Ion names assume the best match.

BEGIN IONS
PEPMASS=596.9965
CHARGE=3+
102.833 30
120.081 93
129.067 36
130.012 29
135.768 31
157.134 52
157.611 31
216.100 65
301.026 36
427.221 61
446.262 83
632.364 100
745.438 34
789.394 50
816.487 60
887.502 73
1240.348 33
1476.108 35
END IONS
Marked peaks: none made
Leading candidate: unidentified
Neutral mass: 1787.968 Da

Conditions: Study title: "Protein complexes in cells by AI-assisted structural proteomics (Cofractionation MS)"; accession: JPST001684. This sample is of Bacillus subtilis subsp. subtilis str. 168 origin. The peptides result from digestion with trypsin. Which instrument? Q Exactive.